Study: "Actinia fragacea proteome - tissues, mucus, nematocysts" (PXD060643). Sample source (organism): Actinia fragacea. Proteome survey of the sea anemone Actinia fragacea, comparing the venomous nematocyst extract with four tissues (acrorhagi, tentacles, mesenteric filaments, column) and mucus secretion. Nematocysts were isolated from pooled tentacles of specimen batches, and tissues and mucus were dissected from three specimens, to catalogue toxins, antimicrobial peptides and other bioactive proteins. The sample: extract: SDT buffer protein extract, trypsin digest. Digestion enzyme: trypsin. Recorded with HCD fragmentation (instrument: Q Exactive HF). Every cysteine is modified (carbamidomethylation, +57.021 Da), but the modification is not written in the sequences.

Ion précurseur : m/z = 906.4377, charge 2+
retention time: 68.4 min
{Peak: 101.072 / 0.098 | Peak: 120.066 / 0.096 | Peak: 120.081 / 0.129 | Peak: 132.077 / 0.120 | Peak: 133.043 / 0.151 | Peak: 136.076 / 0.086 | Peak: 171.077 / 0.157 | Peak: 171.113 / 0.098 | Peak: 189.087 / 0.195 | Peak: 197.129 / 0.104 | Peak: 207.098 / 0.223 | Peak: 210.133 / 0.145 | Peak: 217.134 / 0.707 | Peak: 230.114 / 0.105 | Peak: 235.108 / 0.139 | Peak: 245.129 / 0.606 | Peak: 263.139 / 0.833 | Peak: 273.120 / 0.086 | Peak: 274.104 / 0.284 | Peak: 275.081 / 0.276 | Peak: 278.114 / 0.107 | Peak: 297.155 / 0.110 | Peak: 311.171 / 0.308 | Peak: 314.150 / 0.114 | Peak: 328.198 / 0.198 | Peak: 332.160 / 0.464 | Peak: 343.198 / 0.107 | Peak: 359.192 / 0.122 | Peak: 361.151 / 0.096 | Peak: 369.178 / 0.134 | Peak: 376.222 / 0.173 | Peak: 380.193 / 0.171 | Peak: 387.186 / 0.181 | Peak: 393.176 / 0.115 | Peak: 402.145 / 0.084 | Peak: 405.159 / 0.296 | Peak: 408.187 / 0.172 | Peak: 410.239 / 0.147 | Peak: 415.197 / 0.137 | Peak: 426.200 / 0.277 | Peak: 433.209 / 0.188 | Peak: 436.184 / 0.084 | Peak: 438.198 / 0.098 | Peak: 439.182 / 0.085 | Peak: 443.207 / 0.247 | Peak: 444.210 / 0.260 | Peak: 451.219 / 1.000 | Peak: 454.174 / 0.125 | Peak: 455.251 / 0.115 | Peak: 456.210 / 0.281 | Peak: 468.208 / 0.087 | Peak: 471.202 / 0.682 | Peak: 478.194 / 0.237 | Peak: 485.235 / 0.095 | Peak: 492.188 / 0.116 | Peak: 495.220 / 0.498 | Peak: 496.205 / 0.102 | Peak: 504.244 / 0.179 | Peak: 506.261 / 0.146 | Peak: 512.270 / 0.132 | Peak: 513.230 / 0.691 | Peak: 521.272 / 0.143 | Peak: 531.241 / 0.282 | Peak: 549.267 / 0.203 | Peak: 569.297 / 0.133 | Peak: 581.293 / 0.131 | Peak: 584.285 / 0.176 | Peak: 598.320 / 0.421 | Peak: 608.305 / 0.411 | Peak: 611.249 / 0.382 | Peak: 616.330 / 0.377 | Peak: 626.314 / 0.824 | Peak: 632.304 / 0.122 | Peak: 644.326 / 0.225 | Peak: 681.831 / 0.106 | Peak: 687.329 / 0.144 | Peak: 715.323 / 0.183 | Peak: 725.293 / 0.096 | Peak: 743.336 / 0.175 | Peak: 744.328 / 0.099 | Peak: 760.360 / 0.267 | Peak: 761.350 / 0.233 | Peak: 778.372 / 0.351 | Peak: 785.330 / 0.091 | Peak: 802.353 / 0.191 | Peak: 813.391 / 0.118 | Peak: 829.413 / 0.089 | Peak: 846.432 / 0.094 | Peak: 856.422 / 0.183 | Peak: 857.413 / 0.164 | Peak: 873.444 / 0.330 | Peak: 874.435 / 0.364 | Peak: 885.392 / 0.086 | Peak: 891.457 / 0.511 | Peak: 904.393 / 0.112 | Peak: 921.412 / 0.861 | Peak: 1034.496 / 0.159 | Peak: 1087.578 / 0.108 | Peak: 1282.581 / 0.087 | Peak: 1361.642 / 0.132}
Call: LGTNYTQLPVNCPFST
Confidence: confident
Alternative assignments: none
PTMs: only the fixed ones; Molecular formula: C80H122N20O26S; Precursor mass error: +2.7 ppm; Intensity explained: 42%; Observed mass: 1810.861 Da
Labelled peaks: immonium Q at 101.072, y1 at 120.066, immonium F at 120.081, immonium C(cam) at 133.043, immonium Y at 136.076, b2 at 171.113, y2-H2O at 189.087, y2 at 207.098, GTN internal at 273.120, PVN internal at 311.171, PFS-H2O internal at 314.150, PFS internal at 332.160, TQL internal at 343.198, b4-NH3 at 369.178, YTQ internal at 393.176, CPF internal at 405.159, y4-H2O at 433.209, GTNY internal at 436.184, y4 at 451.219, PVNC internal at 471.202, CPFS internal at 492.188, YTQL internal at 506.261, a5 at 521.272, b5 at 549.267, y5 at 611.249, b6-H2O at 632.304, PVNCPF internal at 715.323, y6 at 725.293, b7-H2O at 760.360, b7-NH3 at 761.350, b7 at 778.372, b8-H2O at 873.444, b8-NH3 at 874.435, b8 at 891.457, y8-NH3 at 904.393, y8 at 921.412, y9 at 1034.496, b10 at 1087.578, b12 at 1361.642